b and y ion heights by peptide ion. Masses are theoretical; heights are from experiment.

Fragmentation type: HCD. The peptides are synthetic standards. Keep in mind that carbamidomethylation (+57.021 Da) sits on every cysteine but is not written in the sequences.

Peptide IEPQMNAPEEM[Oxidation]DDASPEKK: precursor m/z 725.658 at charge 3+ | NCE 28
147.113 5% (y1+)
243.134 44% (b2+)
275.208 12% (y2+)
330.190 5% (y6++)
387.703 6% (y7++)
501.303 15% (y4+)
518.734 4% (y9++)
588.335 10% (y5+)
696.303 18% (y12++)
731.822 7% (y13++)
774.399 10% (y7+)
788.843 8% (y14++)
854.364 29% (y15++)
889.426 15% (y8+)
966.919 100% (y17++)
1031.441 3% (y18++)
1391.599 5% (y12+)

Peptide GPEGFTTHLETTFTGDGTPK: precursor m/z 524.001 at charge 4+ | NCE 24
147.113 18% (y1+)
155.081 39% (b2+)
284.124 40% (b3+)
338.169 12% (y7++)
535.251 20% (b10++)
574.283 26% (y6+)
577.272 14% (y11++)
585.775 31% (b11++)
636.299 100% (b12++)
675.331 19% (y7+)
709.833 27% (b13++)
1069.495 13% (b10+)

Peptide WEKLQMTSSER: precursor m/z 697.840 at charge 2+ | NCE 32
175.119 32% (y1+)
316.129 25% (b2+)
391.194 4% (y3+)
444.224 7% (b3+)
478.226 13% (y4+)
540.279 74% (y9++)
557.308 21% (b4+)
579.273 24% (y5+)
604.801 13% (y10++)
685.367 4% (b5+)
710.314 53% (y6+)
838.372 93% (y7+)
951.456 100% (y8+)
1004.487 3% (b8+)
1079.551 39% (y9+)
1208.594 12% (y10+)

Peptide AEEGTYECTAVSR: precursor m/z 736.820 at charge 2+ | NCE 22
175.119 8% (y1+)
201.087 65% (b2+)
262.151 59% (y2+)
330.130 31% (b3+)
361.219 23% (y3+)
387.151 10% (b4+)
411.692 1% (y7++)
432.257 17% (y4+)
488.199 28% (b5+)
493.224 3% (y8++)
533.304 18% (y5+)
543.748 3% (y9++)
572.259 5% (y10++)
636.780 100% (y11++)
651.262 19% (b6+)
693.335 48% (y6+)
701.301 10% (y12++)
780.305 12% (b7+)
822.377 65% (y7+)
940.335 3% (b8+)
985.441 59% (y8+)
1041.383 3% (b9+)
1086.488 16% (y9+)
1112.420 5% (b10+)
1143.510 38% (y10+)
1211.489 11% (b11+)
1272.552 17% (y11+)
1298.521 2% (b12+)

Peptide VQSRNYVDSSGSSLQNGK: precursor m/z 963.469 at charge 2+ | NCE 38
147.113 14% (y1+)
204.134 46% (y2+)
228.134 11% (b2+)
318.177 53% (y3+)
446.236 18% (y4+)
471.267 11% (b4+)
525.254 3% (b9++)
559.320 12% (y5+)
568.770 2% (b10++)
585.310 13% (b5+)
646.352 8% (y6+)
748.374 17% (b6+)
790.405 4% (y8+)
847.442 28% (b7+)
877.437 3% (y9+)
962.469 100% (b8+)
964.469 9% (y10+)
1049.501 17% (b9+)
1079.496 2% (y11+)
1136.533 12% (b10+)
1193.555 14% (b11+)
1280.587 9% (b12+)
1367.619 18% (b13+)
1480.703 11% (b14+)
1608.761 3% (b15+)

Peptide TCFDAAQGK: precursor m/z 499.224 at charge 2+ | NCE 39
147.113 30% (y1+)
204.134 70% (y2+)
262.086 67% (b2+)
332.193 49% (y3+)
403.230 49% (y4+)
448.700 5% (y8++)
474.267 75% (y5+)
589.294 97% (y6+)
736.362 100% (y7+)
896.393 11% (y8+)

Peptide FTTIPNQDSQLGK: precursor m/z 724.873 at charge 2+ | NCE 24
147.113 1% (y1+)
204.134 3% (y2+)
249.123 4% (b2+)
317.218 1% (y3+)
350.171 12% (b3+)
463.255 7% (b4+)
493.749 17% (y9++)
532.309 2% (y5+)
550.291 4% (y10++)
600.815 1% (y11++)
647.336 2% (y6+)
651.338 1% (y12++)
775.394 1% (y7+)
889.437 2% (y8+)
917.436 1% (b8+)
986.490 100% (y9+)
1099.574 4% (y10+)
1200.622 5% (y11+)
1245.611 1% (b11+)

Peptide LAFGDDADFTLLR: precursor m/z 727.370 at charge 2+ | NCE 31
175.119 35% (y1+)
185.128 67% (b2+)
288.203 20% (y2+)
502.335 23% (y4+)
635.309 27% (y11++)
649.403 34% (y5+)
764.430 51% (y6+)
835.467 45% (y7+)
950.494 49% (y8+)
1065.521 43% (y9+)
1122.543 100% (y10+)
1269.611 33% (y11+)